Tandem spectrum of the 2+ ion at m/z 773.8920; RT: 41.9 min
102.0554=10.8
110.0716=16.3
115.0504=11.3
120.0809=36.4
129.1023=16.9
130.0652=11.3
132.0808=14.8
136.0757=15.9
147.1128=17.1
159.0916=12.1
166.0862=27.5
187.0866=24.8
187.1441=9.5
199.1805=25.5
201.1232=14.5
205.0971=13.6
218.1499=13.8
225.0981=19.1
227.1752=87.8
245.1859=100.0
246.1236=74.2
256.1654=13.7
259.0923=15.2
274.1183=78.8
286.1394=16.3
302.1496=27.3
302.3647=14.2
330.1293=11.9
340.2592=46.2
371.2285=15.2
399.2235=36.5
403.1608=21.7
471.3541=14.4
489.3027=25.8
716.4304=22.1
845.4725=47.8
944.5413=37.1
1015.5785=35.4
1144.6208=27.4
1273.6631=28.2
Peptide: SWEEAVENLGTIAK [firm]
PTMs: none | Chemical formula: C68H107N17O24 | Calculated mass: 1545.7675 Da | Mass error: +1.3 ppm | Matched intensity: 46% | Source protein: Chaperone protein HtpG (htpG, Q5ZVS1) | Protein positions: 87-100 | Order not fixed by the main ion series: S1-W2, N8-L9, G10-I12
Peak annotations:
mz,ion
102.0554,imm(E)
129.1023,y1-H2O
147.1128,y1
159.0916,imm(W)
201.1232,y2-NH3
218.1499,y2
246.1236,a2
259.0923,int EE
274.1183,b2
330.1293,int EEA
403.1608,b3
489.3027,y5
716.4304,y7
845.4725,y8
944.5413,y9
1015.5785,y10
1144.6208,y11
1273.6631,y12

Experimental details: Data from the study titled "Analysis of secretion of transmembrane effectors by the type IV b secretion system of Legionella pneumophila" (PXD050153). Sample organism: Legionella pneumophila. Digestion: trypsin. Tandem mass spectra were obtained on Q Exactive by means of HCD fragmentation.